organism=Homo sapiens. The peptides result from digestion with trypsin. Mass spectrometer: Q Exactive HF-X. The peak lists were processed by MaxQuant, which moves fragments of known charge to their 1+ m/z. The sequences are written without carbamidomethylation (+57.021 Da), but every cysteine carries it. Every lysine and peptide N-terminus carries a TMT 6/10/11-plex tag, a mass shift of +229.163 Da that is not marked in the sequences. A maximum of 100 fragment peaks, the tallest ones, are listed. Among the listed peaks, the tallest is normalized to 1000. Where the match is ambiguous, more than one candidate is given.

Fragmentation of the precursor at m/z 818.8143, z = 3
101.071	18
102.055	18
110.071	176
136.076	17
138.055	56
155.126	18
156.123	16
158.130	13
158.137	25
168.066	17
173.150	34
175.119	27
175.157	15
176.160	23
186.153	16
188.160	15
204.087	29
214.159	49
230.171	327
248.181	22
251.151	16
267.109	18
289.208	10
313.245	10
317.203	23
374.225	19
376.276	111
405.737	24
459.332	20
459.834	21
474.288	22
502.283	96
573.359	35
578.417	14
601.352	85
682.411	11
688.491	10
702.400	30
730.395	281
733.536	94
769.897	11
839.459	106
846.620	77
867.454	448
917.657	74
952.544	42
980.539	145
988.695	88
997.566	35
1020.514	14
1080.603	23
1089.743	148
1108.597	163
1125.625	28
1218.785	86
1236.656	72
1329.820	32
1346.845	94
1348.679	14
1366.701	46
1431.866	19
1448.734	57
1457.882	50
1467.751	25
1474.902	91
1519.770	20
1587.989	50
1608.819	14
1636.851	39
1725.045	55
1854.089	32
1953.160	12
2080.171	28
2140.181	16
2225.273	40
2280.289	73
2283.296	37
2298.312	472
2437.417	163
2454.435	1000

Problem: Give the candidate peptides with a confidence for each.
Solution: SGQVEHLQQETAALKK
Match confidence: 0.99
Alternatives: none

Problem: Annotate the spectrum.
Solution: 2454.435 precursor, 867.454 b6, 230.171 whole tag, 730.395 b5, 110.071 imm H, 1108.597 b8, 1089.743 y6, 980.539 b7, 376.276 y1, 839.459 a6, 502.283 b3, 733.536 y2, 1346.845 y8, 1474.902 y9, 988.695 y5, 1218.785 y7, 601.352 b4, 846.620 y3, 917.657 y4, 1236.656 b9, 1448.734 b11-H2O, 1725.045 y11, 1587.989 y10, 1457.882 y9-NH3, 952.544 a7, 573.359 a4, 1854.089 y12, 1329.820 y8-NH3, 702.400 a5, 1080.603 a8, 317.203 b1, 474.288 a3, 459.834 y4^2+ M+1, 459.332 y4^2+, 1519.770 b12-H2O, 374.225 b2, 267.109 int(EH), 101.071 imm Q, 102.055 imm E, 251.151 int(HL), 1608.819 b13, 1348.679 b10-NH3, 1953.160 y13, 289.208 a1

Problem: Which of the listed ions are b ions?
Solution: b1, b2, b3, b4, b5, b6, b7, b8, b9 and b13.

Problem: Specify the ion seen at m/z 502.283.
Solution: Ion b3 is the peak at m/z 502.283: the first 3 residues (SGQ), charge 1+.

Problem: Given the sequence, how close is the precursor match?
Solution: From the calculated m/z, 818.8143, an error of 0.0 ppm follows.

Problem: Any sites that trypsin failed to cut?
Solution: Missed after K15; count 1.